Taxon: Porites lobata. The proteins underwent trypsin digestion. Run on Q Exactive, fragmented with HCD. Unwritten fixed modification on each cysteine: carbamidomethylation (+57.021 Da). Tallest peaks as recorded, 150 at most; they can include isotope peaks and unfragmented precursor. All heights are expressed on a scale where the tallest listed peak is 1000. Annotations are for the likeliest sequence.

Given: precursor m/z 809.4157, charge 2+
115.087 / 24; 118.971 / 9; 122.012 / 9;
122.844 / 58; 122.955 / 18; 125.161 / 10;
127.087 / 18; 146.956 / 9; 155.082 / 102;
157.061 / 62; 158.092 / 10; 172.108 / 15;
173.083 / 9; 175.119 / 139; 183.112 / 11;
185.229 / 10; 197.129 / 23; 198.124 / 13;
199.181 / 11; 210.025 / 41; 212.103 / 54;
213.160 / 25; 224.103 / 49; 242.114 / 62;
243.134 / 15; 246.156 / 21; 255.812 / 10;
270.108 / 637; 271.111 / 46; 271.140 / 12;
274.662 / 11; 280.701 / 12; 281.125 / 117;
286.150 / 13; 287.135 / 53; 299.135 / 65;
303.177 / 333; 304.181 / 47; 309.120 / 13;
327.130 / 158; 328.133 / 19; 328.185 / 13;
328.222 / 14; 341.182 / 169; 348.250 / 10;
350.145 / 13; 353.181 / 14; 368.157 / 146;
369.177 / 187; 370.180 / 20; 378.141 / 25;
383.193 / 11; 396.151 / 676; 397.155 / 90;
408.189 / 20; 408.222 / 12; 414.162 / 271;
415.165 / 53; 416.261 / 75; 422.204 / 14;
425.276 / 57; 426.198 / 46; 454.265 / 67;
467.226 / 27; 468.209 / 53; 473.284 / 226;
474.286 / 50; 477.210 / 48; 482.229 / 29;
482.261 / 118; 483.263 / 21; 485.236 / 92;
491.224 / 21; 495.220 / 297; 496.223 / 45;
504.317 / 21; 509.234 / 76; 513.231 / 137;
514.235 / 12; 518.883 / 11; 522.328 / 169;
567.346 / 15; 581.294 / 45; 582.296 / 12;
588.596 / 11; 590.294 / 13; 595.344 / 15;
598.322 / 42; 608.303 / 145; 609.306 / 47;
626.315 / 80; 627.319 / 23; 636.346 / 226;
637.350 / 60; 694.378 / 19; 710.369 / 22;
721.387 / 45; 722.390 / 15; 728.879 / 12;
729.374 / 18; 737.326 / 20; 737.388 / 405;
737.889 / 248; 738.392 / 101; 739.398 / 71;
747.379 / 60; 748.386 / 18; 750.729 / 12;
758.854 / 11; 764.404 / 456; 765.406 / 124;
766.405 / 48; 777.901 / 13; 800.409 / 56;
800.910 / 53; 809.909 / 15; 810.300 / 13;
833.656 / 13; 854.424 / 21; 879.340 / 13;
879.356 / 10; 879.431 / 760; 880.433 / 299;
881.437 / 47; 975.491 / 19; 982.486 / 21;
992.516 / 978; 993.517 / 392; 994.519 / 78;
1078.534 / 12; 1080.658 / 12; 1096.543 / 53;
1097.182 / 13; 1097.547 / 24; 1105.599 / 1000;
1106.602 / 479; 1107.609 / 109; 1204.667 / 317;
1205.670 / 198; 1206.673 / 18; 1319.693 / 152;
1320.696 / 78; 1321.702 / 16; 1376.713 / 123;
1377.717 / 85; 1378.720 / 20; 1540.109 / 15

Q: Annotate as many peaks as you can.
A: 127.087 [int. GP-CO] | 155.082 [int. GP] | 158.092 [y1-NH3] | 175.119 [y1] | 212.103 [int. GPG] | 213.160 [int. VL] | 224.103 [b3-H2O] | 242.114 [b3] | 246.156 [y2] | 270.108 [int. PGD] | 271.111 [int. PGD iso1] | 271.140 [a4] | 281.125 [b4-H2O] | 286.150 [y3-NH3] | 299.135 [b4] | 303.177 [y3] | 304.181 [y3 iso1] | 327.130 [int. GPGD] | 328.133 [int. GPGD iso1] | 328.185 [int. DVL] | 369.177 [int. PGDV] | 370.180 [int. PGDV iso1] | 396.151 [b5-H2O] | 397.155 [b5-H2O iso1] | 414.162 [b5] | 415.165 [b5 iso1] | 416.261 [y4] | 473.284 [y5] | 474.286 [y5 iso1] | 482.261 [int. PGDVL] | 483.263 [int. PGDVL iso1] | 485.236 [a6] | 495.220 [b6-H2O] | 496.223 [b6-H2O iso1] | 513.231 [b6] | 514.235 [b6 iso1] | 595.344 [int. PGDVLL] | 598.322 [a7] | 608.303 [b7-H2O] | 609.306 [b7-H2O iso1] | 626.315 [b7] | 627.319 [b7 iso1] | 636.346 [y6] | 637.350 [y6 iso1] | 721.387 [b8-H2O] | 722.390 [b8-H2O iso1] | 728.879 [y14-NH3++] | 729.374 [y14-NH3++ iso1] | 737.388 [y14++] | 737.889 [y14++ iso1] | 738.392 [y14++ iso2] | 747.379 [y7-NH3] | 748.386 [y7-NH3 iso1] | 764.404 [y7] | 765.406 [y7 iso1] | 766.405 [y7 iso2] | 800.409 [p-H2O++] | 800.910 [p-H2O++ iso1] | 854.424 [b9] | 879.431 [y8] | 880.433 [y8 iso1] | 881.437 [y8 iso2] | 975.491 [y9-NH3] | 982.486 [b10] | 992.516 [y9] | 993.517 [y9 iso1] | 994.519 [y9 iso2] | 1105.599 [y10] | 1106.602 [y10 iso1] | 1107.609 [y10 iso2] | 1204.667 [y11] | 1205.670 [y11 iso1] | 1206.673 [y11 iso2] | 1319.693 [y12] | 1320.696 [y12 iso1] | 1321.702 [y12 iso2] | 1376.713 [y13] | 1377.717 [y13 iso1] | 1378.720 [y13 iso2]

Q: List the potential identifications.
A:
1. SGPGDVLLDQYGIGAR	99%